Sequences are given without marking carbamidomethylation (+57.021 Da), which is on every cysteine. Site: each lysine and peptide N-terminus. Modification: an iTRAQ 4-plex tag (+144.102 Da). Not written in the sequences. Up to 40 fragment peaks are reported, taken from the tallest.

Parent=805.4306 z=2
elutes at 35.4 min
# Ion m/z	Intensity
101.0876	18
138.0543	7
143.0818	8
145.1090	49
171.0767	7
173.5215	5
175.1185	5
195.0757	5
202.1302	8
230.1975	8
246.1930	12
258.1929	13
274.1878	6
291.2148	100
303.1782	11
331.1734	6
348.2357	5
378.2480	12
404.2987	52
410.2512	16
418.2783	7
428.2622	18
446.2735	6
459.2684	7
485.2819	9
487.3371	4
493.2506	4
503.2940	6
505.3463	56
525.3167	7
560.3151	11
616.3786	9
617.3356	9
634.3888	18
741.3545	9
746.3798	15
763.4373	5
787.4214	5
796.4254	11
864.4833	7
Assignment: ISTGGGETEETLK (99%)
Mods: only the fixed ones
Elemental formula: C62[13C]6H116N16[15N]2O26
Theoretical neutral mass: 1608.8450 Da
Precursor error: +1.0 ppm
Bond coverage: 11 of 12
Source protein: Periostin (POSTN, Q15063)
Protein's organism: Homo sapiens
Residues the ladder does not order: S2-T3
Annotated peaks: 145.11: cleaved tag, 230.20: a1, 258.19: b1, 274.19: y1-NH3, 291.21: y1, 404.30: y2, 418.28: a3, 428.26: b3-H2O, 446.27: b3, 485.28: b4-H2O, 487.34: y3-H2O, 503.29: b4, 505.35: y3, 560.32: b5, 616.38: y4-H2O, 617.34: b6, 634.39: y4, 746.38: b7, 763.44: y5, 796.43: precursor-H2O^2+, 864.48: y6

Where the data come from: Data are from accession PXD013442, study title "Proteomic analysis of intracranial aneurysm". The sample is from Homo sapiens. Conditions of this sample: material: brain vessel tissue; groups in itraq mix: control and three intracranial aneurysm subgroups (pooled). Digestion enzyme: trypsin. MS/MS on LTQ Orbitrap, fragmentation by HCD.